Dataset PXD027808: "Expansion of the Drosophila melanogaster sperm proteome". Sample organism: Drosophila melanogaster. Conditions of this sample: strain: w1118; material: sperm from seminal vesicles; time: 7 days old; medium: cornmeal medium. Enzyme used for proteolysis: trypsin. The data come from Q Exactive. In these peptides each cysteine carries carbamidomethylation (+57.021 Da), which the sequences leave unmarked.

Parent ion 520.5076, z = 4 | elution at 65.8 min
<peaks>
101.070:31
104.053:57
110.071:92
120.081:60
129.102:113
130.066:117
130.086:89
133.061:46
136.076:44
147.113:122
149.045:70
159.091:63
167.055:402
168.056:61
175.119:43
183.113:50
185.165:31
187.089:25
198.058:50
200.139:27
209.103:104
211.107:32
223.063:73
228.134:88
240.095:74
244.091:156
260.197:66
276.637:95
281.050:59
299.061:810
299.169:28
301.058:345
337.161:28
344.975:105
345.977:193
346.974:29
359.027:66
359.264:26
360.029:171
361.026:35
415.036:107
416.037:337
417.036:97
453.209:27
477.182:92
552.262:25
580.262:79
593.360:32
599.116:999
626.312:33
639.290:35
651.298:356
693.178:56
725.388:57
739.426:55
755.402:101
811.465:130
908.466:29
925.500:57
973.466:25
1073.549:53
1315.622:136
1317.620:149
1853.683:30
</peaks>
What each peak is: 147.11 -> y1 +K; 260.20 -> y2 +L; 359.26 -> y3 +V; 725.39 -> y6 +HND; 973.47 -> y8 +TM[Oxidation]; 1315.62 -> y11 +DQV; 209.10 -> b2 +AH; 337.16 -> b3 +Q; 580.26 -> b5 +GW; 651.30 -> b6 +A; 129.10 -> y1-H2O; 130.09 -> y1-NH3; 101.07 -> immonium Q; 104.05 -> immonium M; 110.07 -> immonium H; 159.09 -> immonium W
ID: AHQGWALDQVTM[Oxidation]HNDVLK
Probability: 0.99
Competing matches: none found
Modified residues: oxidation on M12; Theoretical neutral mass: 2078.0004 Da; Precursor error: +0.4 ppm; Intensity explained: 20%; Bond coverage: 10 of 17; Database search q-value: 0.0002; Protein: Male fertility factor kl3 (kl-3, A8Y5B7); Species: Drosophila melanogaster; Observed mass: 2078.001 Da